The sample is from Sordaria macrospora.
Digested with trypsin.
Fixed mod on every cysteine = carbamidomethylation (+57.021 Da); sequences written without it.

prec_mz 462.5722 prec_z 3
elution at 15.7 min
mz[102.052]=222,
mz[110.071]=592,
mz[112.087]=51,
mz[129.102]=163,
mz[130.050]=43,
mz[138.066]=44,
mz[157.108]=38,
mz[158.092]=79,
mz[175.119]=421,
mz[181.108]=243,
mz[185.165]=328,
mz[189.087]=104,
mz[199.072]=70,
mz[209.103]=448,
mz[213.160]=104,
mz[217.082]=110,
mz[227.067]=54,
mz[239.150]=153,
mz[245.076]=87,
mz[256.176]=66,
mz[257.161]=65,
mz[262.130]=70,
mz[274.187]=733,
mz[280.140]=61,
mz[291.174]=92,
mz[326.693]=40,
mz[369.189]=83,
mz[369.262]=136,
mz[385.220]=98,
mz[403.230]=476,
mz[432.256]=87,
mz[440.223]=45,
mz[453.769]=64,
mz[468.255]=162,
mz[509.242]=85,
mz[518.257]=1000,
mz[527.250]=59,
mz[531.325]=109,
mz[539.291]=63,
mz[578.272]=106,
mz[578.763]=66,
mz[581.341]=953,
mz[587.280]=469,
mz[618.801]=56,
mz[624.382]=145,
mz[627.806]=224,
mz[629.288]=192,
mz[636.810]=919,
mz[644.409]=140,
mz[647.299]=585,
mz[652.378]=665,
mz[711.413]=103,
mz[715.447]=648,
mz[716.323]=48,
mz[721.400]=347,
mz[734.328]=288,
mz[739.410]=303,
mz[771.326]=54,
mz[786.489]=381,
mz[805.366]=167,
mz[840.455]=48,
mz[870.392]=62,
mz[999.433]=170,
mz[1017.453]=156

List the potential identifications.
IVRPDASEDEVR (secure)

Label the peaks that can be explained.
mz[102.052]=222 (unassigned),
mz[110.071]=592 (unassigned),
mz[112.087]=51 (Imm-R-NH3),
mz[129.102]=163 (unassigned),
mz[130.050]=43 (unassigned),
mz[138.066]=44 (unassigned),
mz[157.108]=38 (y1-H2O),
mz[158.092]=79 (y1-NH3),
mz[175.119]=421 (y1),
mz[181.108]=243 (unassigned),
mz[185.165]=328 (a2),
mz[189.087]=104 (int. SE-CO),
mz[199.072]=70 (int. SE-H2O),
mz[209.103]=448 (unassigned),
mz[213.160]=104 (b2),
mz[217.082]=110 (int. SE),
mz[227.067]=54 (int. ED-H2O),
mz[239.150]=153 (unassigned),
mz[245.076]=87 (int. ED),
mz[256.176]=66 (y2-H2O),
mz[257.161]=65 (y2-NH3),
mz[262.130]=70 (unassigned),
mz[274.187]=733 (y2),
mz[280.140]=61 (unassigned),
mz[291.174]=92 (b5++),
mz[326.693]=40 (b6++),
mz[369.189]=83 (int. RPD),
mz[369.262]=136 (b3),
mz[385.220]=98 (y3-H2O),
mz[403.230]=476 (y3),
mz[432.256]=87 (unassigned),
mz[440.223]=45 (int. RPDA),
mz[453.769]=64 (unassigned),
mz[468.255]=162 (int. VRPD),
mz[509.242]=85 (unassigned),
mz[518.257]=1000 (y4),
mz[527.250]=59 (unassigned),
mz[531.325]=109 (unassigned),
mz[539.291]=63 (unassigned),
mz[578.272]=106 (y10-H2O++),
mz[578.763]=66 (y10-NH3++),
mz[581.341]=953 (b5),
mz[587.280]=469 (y10++),
mz[618.801]=56 (unassigned),
mz[624.382]=145 (a6),
mz[627.806]=224 (y11-H2O++),
mz[629.288]=192 (y5-H2O),
mz[636.810]=919 (y11++),
mz[644.409]=140 (unassigned),
mz[647.299]=585 (y5),
mz[652.378]=665 (b6),
mz[711.413]=103 (a7),
mz[715.447]=648 (unassigned),
mz[716.323]=48 (y6-H2O),
mz[721.400]=347 (b7-H2O),
mz[734.328]=288 (y6),
mz[739.410]=303 (b7),
mz[771.326]=54 (unassigned),
mz[786.489]=381 (unassigned),
mz[805.366]=167 (y7),
mz[840.455]=48 (unassigned),
mz[870.392]=62 (unassigned),
mz[999.433]=170 (y9-H2O),
mz[1017.453]=156 (y9)
Probably co-isolated: HAALVGLSR (2+, m/z 462.27): b2 (209.103) | b3 (280.140) | y4 (432.256) | y5 (531.325) | y6 (644.409) | y7 (715.447) | y8 (786.489)